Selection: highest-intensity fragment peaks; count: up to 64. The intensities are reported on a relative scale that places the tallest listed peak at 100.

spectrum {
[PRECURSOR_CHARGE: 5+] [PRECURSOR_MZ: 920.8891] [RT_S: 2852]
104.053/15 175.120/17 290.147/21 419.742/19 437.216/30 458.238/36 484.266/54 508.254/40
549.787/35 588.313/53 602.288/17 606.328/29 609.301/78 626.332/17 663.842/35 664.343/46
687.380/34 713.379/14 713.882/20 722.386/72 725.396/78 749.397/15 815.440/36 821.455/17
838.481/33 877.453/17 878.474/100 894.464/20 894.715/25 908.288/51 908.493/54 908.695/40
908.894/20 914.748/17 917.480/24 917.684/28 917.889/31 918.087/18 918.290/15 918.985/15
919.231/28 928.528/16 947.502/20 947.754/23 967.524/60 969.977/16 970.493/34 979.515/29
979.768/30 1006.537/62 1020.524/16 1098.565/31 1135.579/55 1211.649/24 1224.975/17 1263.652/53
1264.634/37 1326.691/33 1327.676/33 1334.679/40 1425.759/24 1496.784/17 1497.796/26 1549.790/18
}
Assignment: M[+15.9949]NLRPEEISSIIRQQIEKYQAQIEMRDVGTVIQVGDGIAR - 0.55; MNLRPEEISSIIRQQIEKYQAQIEM[+15.9949]RDVGTVIQVGDGIAR - 0.05
The fragments leave the site open.
Ions assigned (best match):
ion	m/z
y6	588.313
y8	815.440
y7	687.380
precursor-NH3^5 iso2	917.889
precursor-NH3^5 iso1	917.684
precursor-NH3^5	917.480
precursor-NH3^5 iso3	918.087
y1	175.120
b31^3	1224.975
y9	928.528
Imm-M	104.053
Probable co-eluting peptide: RSVDPAVLEMIDVAQEQGVITAFDR (3+), giving y2 290.147, y3 437.216, b4 458.238, y4 508.254, y5 609.301, b6 626.332, y6 722.386, b7 725.396, y7 821.455, b8 838.481, y8 878.474, b9 967.524, y9 1006.537, b10 1098.565, y10 1135.579, b11 1211.649, y12 1334.679, b14 1496.784

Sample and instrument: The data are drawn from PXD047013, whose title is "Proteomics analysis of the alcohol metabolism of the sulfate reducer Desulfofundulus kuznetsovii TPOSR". The analysed material came from Desulfofundulus sp. TPOSR. Protease used: trypsin. Measured on Orbitrap Exploris 480 (HCD).